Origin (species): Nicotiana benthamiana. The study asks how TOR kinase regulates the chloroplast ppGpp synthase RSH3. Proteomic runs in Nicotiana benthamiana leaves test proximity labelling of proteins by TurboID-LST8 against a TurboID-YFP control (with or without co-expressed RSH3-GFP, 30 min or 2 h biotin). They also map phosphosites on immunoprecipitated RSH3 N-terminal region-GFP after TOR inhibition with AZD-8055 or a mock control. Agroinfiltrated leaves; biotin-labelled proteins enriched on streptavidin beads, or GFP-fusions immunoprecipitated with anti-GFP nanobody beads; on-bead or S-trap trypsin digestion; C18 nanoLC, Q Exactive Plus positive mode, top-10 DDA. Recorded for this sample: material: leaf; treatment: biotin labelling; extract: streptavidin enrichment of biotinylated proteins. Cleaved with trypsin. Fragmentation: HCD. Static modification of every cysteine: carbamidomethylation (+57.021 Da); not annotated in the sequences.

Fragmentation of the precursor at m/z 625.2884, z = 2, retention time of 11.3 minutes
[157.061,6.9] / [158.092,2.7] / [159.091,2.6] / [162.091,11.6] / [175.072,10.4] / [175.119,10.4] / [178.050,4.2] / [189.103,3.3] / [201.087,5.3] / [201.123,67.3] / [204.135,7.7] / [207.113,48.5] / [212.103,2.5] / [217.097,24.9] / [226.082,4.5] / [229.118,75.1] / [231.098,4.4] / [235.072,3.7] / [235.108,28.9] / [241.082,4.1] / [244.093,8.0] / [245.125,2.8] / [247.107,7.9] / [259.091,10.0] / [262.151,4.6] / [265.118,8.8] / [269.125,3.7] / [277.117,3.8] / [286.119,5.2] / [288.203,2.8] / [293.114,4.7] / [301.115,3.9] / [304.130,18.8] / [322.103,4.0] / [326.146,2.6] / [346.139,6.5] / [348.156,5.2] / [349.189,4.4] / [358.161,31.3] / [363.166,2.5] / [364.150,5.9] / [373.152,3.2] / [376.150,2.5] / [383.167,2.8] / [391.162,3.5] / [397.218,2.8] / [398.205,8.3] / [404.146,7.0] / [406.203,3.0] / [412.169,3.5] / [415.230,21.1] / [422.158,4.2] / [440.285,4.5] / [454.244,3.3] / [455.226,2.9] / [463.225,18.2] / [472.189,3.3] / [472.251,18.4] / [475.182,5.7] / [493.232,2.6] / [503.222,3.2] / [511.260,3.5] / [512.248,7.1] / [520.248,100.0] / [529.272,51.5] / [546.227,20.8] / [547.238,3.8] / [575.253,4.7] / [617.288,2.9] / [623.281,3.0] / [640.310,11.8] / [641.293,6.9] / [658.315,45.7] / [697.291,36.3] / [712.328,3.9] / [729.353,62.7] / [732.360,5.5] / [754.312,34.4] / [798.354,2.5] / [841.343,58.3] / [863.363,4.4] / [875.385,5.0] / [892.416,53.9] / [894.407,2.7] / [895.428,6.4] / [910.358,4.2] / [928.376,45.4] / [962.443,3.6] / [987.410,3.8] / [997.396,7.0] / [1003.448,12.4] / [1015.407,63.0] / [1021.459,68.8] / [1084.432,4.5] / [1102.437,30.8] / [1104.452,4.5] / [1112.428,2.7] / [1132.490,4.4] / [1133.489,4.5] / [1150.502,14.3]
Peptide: VEEYAEGGPNGK - 0.99
PTMs: none
From protein: ADP-ribosylation factor GTPase-activating protein AGD6 (LOC107761508, A0A1S3X678)
Precursor neutral mass: 1248.562 Da
Residues whose order the peaks leave open: P9-N10, G11-K12
Fragment matches:
- 201.087: internal AE
- 201.123: a2
- 204.135: y2
- 207.113: internal YA-28
- 212.103: internal PN
- 226.082: internal EGG-18
- 229.118: b2
- 231.098: internal EE-28
- 235.108: internal YA
- 241.082: internal EE-18
- 244.093: internal EGG
- 259.091: internal EE
- 265.118: internal EY-28
- 269.125: internal GPN
- 293.114: internal EY
- 326.146: internal GGPN
- 346.139: internal EYA-18
- 358.161: b3
- 364.150: internal EYA
- 397.218: y4-18
- 398.205: y4-17
- 404.146: internal EEY-18
- 415.230: y4
- 422.158: internal EEY
- 455.226: y5-17
- 472.251: y5
- 512.248: y6-17
- 529.272: y6
- 640.310: y7-18
- 641.293: y7-17
- 658.315: y7
- 712.328: y8-17
- 729.353: y8
- 875.385: y9-17
- 892.416: y9
- 1003.448: y10-18
- 1021.459: y10
- 1132.490: y11-18
- 1133.489: y11-18 iso1
- 1150.502: y11